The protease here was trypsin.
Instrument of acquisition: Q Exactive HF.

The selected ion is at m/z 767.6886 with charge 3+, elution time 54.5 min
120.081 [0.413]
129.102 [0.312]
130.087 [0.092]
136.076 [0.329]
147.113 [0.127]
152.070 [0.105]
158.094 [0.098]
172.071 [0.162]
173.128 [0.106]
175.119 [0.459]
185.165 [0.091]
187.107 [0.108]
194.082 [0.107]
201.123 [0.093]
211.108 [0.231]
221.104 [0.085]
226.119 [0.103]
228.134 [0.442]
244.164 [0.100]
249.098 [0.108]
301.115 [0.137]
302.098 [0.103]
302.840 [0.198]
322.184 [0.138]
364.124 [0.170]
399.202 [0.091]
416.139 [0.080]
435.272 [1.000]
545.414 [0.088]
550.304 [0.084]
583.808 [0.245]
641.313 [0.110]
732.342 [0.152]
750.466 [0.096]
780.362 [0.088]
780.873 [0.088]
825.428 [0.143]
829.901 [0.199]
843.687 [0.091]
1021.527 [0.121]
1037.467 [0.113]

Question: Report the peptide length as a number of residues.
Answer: A total of 19 residues.

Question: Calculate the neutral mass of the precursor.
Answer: Mass (neutral) 2300.044 Da, computed as (m/z − 1.00728) × 3.

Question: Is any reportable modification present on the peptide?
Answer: No, there is none to report.

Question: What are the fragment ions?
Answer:
- y3, 435.272
- y1, 175.119
- b2, 228.134
- imm. F, 120.081
- imm. Y, 136.076
- y9^2, 583.808
- b2-17, 211.108
- y13^2, 829.901
- int(NG), 172.071
- y6, 825.428
- y2, 322.184
- int(NGE), 301.115
- y8-17, 1021.527
- y17^2, 1037.467
- y10^2, 641.313
- int(GED), 302.098
- y1-17, 158.094
- b4, 399.202
- y12^2, 780.362
- y4, 550.304
- int(NGED), 416.139

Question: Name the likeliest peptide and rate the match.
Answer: VQNGEDVYDDQGRQFDIFR (confidence 99%)

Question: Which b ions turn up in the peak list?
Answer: b2 and b4.